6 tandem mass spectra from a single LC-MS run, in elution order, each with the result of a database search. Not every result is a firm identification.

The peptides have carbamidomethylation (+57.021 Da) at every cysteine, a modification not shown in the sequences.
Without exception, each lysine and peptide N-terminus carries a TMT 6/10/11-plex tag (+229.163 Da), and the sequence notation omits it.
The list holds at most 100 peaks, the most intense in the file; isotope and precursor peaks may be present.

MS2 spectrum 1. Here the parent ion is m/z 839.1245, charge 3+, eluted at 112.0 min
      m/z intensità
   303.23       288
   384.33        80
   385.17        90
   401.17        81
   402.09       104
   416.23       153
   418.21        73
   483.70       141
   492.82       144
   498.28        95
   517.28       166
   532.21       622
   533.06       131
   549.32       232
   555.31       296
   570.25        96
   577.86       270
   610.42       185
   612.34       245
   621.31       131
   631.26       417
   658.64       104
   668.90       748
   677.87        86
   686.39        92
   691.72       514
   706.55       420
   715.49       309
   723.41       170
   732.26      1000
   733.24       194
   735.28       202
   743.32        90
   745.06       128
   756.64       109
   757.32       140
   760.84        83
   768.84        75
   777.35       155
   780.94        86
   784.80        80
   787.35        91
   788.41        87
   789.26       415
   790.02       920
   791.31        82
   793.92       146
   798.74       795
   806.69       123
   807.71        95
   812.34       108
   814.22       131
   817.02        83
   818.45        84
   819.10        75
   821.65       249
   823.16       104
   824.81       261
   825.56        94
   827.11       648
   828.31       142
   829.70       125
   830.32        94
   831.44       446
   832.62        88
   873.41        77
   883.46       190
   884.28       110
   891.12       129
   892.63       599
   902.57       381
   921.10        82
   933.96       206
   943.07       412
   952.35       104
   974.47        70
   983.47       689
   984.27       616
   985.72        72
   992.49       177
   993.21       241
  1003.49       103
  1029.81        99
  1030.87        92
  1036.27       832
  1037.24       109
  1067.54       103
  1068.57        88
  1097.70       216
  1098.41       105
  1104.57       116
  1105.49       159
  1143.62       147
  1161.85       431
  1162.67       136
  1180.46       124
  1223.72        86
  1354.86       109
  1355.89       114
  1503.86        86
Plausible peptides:
  SVTPTPTALGSIGTTAVTVNN[Deamidated]QR (60%)
  SVTPTPTALGSIGTTAVTVNNQ[Deamidated]R (30%)
  SVTPTPTALGSIGTTAVTVN[Deamidated]NQR (5%)
Measured neutral mass: 2514.352 Da
Labelled peaks (first sequence):
m/z 303.23: y2
m/z 418.21: y3
m/z 532.21: y4
m/z 631.26: y5
m/z 732.26: y6
m/z 831.44: y7
m/z 902.57: y8
m/z 1003.49: y9
m/z 1104.57: y10
m/z 416.23: b2
m/z 517.28: b3
m/z 715.49: b5
m/z 812.34: b6
m/z 1097.70: b9
m/z 621.31: b11++
m/z 1354.86: b12
m/z 677.87: b12++
m/z 706.55: b13++
m/z 892.63: b17++
m/z 943.07: b18++
m/z 992.49: b19++
m/z 401.17: y3-NH3
m/z 985.72: y9-H2O
m/z 668.90: b12-H2O++
m/z 798.74: b15-H2O++
m/z 983.47: b19-H2O++
m/z 533.06: y4 iso1
m/z 733.24: y6 iso1
m/z 832.62: y7 iso1
m/z 1355.89: b12 iso1

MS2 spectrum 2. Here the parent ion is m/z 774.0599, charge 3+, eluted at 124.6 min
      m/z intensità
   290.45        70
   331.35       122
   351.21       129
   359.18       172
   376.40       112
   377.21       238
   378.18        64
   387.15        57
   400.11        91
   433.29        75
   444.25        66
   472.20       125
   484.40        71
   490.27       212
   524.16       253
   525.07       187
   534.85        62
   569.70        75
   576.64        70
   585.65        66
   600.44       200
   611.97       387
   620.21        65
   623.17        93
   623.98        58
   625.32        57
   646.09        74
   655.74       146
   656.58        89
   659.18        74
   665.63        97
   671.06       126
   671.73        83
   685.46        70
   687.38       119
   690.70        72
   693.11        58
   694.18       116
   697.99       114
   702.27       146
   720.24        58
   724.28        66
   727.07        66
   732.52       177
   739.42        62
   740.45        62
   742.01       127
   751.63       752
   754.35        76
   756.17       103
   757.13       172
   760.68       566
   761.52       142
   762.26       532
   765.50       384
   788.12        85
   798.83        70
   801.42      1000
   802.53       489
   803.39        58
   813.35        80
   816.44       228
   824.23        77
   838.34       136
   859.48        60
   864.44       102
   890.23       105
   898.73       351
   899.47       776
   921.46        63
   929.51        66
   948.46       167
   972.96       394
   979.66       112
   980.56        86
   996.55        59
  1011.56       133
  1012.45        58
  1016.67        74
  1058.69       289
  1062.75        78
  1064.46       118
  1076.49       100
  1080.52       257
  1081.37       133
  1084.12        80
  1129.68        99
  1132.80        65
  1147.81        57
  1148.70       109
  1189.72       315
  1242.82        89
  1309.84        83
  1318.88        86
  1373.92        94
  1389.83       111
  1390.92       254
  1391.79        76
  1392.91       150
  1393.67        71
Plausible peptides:
  DAN[Deamidated]GNVPIGTATDLQVFSDR (80%)
  DANGN[Deamidated]VPIGTATDLQVFSDR (15%)
Measured neutral mass: 2319.158 Da
Labelled peaks (first sequence):
m/z 377.21: y3
m/z 524.16: y4
m/z 623.17: y5
m/z 376.40: y6++
m/z 864.44: y7
m/z 490.27: y8++
m/z 1080.52: y9
m/z 1309.84: y12
m/z 655.74: y12++
m/z 760.68: y14++
m/z 702.27: b5
m/z 801.42: b6
m/z 1011.56: b8
m/z 671.73: b12++
m/z 972.96: b17++
m/z 359.18: y3-H2O
m/z 611.97: b11-H2O++
m/z 890.23: b16-H2O++
m/z 751.63: y6 or y14-H2O++
m/z 898.73: b16++ or b7
m/z 979.66: y8 or y19-H2O++
m/z 378.18: y3 iso1
m/z 802.53: b6 iso1
m/z 1012.45: b8 iso1
m/z 1081.37: y9 iso1

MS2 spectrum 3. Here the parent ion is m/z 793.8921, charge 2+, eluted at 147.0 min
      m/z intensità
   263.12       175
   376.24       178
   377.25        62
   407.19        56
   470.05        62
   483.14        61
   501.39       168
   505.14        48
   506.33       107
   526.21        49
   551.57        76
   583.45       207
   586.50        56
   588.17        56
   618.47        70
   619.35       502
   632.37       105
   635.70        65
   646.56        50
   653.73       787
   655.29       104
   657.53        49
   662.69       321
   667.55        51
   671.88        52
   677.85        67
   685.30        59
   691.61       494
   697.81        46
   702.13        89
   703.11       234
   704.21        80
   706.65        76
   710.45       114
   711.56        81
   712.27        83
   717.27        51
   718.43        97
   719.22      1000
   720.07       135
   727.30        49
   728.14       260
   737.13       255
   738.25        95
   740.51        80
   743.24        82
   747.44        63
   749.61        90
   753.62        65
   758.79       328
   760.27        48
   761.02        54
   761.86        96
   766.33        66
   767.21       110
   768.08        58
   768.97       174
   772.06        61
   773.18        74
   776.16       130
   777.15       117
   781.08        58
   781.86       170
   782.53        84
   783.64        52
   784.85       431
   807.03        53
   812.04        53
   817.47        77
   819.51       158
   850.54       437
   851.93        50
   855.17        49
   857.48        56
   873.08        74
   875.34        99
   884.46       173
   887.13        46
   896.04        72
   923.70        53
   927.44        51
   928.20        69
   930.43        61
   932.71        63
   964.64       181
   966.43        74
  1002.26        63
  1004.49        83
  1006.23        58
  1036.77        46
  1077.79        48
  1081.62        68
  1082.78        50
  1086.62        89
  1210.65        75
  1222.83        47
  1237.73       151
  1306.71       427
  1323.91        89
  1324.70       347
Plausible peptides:
  TGIMAFNSDASML (99%)
Mods: only the fixed ones; Precursor mass error: +0.8 ppm; Intensity explained: 24%; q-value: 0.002; Measured neutral mass: 1585.770 Da; Specificity: one end was not made by the enzyme
Labelled peaks:
m/z 263.12: y2
m/z 737.13: y7
m/z 884.46: y8
m/z 1086.62: y10
m/z 501.39: b3
m/z 632.37: b4
m/z 850.54: b6
m/z 964.64: b7
m/z 1237.73: b10
m/z 1324.70: b11
m/z 685.30: b5-H2O
m/z 1306.71: b11-H2O
m/z 784.85: precursor-H2O++
m/z 738.25: y7 iso1

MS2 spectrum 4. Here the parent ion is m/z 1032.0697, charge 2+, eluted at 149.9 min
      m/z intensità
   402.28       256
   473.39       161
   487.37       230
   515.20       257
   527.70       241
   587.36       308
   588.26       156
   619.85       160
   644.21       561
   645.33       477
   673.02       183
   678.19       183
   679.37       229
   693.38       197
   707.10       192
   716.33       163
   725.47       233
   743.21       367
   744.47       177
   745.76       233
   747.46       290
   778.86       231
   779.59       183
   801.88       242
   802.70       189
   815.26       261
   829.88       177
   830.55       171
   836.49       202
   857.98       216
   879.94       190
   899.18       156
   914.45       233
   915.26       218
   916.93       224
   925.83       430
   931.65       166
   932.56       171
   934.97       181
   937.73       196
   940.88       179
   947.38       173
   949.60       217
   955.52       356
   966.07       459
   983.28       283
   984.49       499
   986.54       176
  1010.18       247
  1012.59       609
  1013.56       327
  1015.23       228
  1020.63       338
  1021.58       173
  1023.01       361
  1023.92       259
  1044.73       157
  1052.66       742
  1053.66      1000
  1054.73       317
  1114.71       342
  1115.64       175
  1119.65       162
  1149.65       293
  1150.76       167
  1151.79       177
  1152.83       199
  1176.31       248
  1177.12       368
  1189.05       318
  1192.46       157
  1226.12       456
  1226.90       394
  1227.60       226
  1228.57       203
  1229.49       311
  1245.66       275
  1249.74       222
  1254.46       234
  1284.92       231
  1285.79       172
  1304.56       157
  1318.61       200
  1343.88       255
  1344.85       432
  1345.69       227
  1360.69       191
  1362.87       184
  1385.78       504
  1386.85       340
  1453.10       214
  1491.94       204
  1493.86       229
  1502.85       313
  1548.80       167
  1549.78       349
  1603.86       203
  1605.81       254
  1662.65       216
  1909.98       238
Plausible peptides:
  TALYTGLAEVLNENLGR (99%)
Mods: only the fixed ones; Precursor mass error: -0.6 ppm; Intensity explained: 24%; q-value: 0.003; Measured neutral mass: 2062.125 Da; Specificity: one end was not made by the enzyme
Labelled peaks:
m/z 815.26: y7
m/z 914.45: y8
m/z 1114.71: y10
m/z 1227.60: y11
m/z 1284.92: y12
m/z 1385.78: y13
m/z 693.38: y13++
m/z 1548.80: y14
m/z 402.28: b2
m/z 515.20: b3
m/z 678.19: b4
m/z 779.59: b5
m/z 836.49: b6
m/z 949.60: b7
m/z 1020.63: b8
m/z 1149.65: b9
m/z 931.65: b7-H2O
m/z 1343.88: b11-H2O
m/z 487.37: a3
m/z 1023.01: precursor-H2O++
m/z 1021.58: b8 iso1
m/z 1115.64: y10 iso1
m/z 1150.76: b9 iso1
m/z 1228.57: y11 iso1
m/z 1285.79: y12 iso1
m/z 1386.85: y13 iso1

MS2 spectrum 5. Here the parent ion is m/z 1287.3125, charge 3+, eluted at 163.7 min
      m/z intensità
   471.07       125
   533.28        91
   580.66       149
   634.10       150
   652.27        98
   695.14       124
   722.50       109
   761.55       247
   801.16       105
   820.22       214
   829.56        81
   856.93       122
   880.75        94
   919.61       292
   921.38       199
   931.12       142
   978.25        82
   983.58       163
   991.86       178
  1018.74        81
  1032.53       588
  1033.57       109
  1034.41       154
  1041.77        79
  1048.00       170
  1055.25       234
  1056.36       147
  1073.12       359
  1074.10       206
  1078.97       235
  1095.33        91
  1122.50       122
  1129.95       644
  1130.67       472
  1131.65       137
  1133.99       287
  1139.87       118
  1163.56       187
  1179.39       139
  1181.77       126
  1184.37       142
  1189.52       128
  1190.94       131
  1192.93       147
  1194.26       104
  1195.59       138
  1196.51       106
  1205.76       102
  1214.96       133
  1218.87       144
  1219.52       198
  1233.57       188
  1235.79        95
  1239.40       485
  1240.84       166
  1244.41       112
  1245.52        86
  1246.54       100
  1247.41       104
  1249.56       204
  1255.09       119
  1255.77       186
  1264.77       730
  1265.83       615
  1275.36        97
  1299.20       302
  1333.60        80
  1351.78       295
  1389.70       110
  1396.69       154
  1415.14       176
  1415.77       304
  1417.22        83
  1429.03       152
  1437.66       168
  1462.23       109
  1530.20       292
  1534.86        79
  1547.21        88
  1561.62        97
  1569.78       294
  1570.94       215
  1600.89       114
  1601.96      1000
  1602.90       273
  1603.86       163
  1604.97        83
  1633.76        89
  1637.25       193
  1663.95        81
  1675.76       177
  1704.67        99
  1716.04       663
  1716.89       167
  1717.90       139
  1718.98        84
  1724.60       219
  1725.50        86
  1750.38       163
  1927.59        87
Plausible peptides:
  TDCTLVIGANDIVNPDALDNPASPIANM[Oxidation]PVIHAW (90%)
Mods: oxidation on M28; Precursor mass error: +0.9 ppm; Intensity explained: 36%; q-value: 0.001; Measured neutral mass: 3858.916 Da; Specificity: one end was not made by the enzyme
Labelled peaks:
m/z 722.50: y6
m/z 983.58: y8
m/z 1264.77: y11
m/z 1351.78: y12
m/z 1073.12: y20++
m/z 1129.95: y21++
m/z 1415.14: y27++
m/z 919.61: b6
m/z 1032.53: b7
m/z 1389.70: b11
m/z 1601.96: b13
m/z 1716.04: b14
m/z 1569.78: b28++
m/z 1724.60: b31++
m/z 1033.57: b7 iso1
m/z 1265.83: y11 iso1
m/z 1602.90: b13 iso1
m/z 1716.89: b14 iso1

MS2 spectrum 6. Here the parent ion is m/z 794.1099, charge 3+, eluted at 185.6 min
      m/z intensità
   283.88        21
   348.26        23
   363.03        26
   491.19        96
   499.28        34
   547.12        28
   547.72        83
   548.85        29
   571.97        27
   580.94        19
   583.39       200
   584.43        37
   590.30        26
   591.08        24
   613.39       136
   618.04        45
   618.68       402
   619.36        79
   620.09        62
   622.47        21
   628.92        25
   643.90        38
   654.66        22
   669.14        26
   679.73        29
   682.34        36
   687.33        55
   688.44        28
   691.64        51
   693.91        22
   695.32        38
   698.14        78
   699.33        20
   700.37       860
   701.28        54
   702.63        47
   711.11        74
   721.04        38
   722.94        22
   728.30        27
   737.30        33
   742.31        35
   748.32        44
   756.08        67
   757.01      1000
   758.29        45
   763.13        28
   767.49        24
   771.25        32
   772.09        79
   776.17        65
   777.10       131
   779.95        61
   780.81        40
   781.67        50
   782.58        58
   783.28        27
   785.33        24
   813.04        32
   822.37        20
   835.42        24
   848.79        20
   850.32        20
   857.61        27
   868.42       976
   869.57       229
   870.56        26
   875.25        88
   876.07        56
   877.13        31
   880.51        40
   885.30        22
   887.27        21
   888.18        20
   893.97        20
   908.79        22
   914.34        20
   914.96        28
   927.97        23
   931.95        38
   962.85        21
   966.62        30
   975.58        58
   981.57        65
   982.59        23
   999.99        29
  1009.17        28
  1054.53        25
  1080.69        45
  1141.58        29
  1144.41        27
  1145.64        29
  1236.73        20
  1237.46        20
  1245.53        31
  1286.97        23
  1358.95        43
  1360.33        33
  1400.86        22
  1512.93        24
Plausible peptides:
  YW[Trp->Kynurenin]VLLDAAAYLPSAPLDLR (85%)
Mods: oxidation to kynurenine on W2; Precursor mass error: +1.6 ppm; Intensity explained: 59%; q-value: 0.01; Measured neutral mass: 2379.308 Da
Labelled peaks:
m/z 613.39: y5
m/z 868.42: y8
m/z 981.57: y9
m/z 491.19: y9++
m/z 643.90: y12++
m/z 583.39: b2
m/z 682.34: b3
m/z 547.72: b7++
m/z 1236.73: b9
m/z 618.68: b9++
m/z 700.37: b10++
m/z 1512.93: b11
m/z 757.01: b11++
m/z 875.25: b14-H2O++
m/z 584.43: b2 iso1
m/z 869.57: y8 iso1
m/z 982.59: y9 iso1

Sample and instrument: Material from Paratrimastix pyriformis was analysed. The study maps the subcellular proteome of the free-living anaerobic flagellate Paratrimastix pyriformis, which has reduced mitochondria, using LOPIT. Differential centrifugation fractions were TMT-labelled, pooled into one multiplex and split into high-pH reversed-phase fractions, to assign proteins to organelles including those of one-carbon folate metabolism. Sample details: material: cells; tmt channels: differential centrifugation subcellular fractions (LOPIT). Peptides were produced with trypsin as the protease. MS instrument: Orbitrap Fusion | fragmentation: CID. MS2 resolution: low (0.5 m/z tolerance).